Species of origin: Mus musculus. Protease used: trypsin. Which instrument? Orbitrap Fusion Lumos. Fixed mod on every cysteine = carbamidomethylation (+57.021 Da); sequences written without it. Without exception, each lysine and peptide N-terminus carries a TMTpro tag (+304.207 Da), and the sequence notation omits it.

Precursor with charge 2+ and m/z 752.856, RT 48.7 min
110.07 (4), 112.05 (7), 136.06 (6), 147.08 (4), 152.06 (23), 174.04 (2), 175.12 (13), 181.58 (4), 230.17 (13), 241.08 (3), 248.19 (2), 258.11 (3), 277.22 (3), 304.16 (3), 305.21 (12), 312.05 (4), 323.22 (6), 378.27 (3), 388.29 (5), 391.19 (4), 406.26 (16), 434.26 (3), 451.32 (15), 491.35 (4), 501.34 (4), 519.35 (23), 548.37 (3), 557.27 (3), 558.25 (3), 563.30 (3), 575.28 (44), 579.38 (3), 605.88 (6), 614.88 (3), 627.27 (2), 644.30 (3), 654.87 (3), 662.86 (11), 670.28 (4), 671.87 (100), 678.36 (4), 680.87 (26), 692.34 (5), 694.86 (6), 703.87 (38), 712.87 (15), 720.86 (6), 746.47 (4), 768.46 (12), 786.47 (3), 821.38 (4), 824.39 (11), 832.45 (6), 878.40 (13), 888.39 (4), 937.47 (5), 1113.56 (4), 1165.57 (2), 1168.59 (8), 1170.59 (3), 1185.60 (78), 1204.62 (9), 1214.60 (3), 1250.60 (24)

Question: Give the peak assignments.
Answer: y_1 (175.12), y_2 (304.16), y_3 (391.19), y_5 (575.28), b_1 (406.26), b_2 (519.35), y_5-H2O (557.27), y_5-NH3 (558.25), y_6-H3PO4 (644.30), y_8-H3PO4 (888.39), b_2-H2O (501.34), b_5-H3PO4 (832.45), a_1 (378.27), a_2 (491.35), precursor-H3PO4++ (703.87), precursor-CH4SO++ (720.86), cleaved tag (305.21)

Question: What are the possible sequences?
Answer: TLPM[Oxidation]S[Phospho]PSSER
Match confidence: 0.99

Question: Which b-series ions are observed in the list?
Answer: b1 and b2.